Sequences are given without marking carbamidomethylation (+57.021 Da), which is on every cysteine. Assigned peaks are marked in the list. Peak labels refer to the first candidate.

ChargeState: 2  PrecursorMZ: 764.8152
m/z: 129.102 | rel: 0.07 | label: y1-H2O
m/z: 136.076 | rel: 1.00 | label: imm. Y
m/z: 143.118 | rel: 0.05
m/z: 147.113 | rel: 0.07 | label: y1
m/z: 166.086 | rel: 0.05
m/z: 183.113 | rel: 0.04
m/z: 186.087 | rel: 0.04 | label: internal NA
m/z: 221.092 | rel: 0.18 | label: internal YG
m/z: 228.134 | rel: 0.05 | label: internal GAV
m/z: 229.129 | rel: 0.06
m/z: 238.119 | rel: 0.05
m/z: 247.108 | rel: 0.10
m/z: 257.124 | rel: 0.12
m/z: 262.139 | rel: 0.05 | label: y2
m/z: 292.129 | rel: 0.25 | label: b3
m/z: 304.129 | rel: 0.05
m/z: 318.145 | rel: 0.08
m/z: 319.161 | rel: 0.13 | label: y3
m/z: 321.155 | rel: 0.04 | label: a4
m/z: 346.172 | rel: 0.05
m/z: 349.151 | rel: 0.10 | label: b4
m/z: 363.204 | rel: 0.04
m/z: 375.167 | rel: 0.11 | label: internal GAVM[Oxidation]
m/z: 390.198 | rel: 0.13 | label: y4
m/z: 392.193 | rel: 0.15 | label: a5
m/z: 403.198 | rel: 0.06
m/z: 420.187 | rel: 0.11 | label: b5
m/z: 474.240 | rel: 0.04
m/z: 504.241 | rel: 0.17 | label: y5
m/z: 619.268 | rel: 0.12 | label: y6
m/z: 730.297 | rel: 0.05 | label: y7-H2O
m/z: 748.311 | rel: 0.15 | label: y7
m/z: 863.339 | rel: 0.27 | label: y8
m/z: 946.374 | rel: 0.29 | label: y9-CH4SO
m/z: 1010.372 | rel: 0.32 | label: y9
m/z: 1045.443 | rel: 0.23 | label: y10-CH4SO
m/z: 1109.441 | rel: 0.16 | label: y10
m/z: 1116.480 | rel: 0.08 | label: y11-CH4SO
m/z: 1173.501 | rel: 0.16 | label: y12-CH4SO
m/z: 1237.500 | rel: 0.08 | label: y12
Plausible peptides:
1) GAYGAVM[Oxidation]DEDNAGDK, 99%
PTMs: oxidation on M7 | Molecular formula: C61H93N17O27S | Matched intensity: 85% | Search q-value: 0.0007

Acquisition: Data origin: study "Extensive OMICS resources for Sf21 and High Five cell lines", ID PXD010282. The study covers Spodoptera frugiperda and Trichoplusia ni. The sample: strain: Sf21; material: cells; extract: tryptic peptides, high pH reversed-phase prefractionated; method: MaxQuant Andromeda peak list, HCD FTMS. The proteins underwent trypsin digestion. Fragment peaks have been charge-reduced to 1+ wherever their charge could be determined.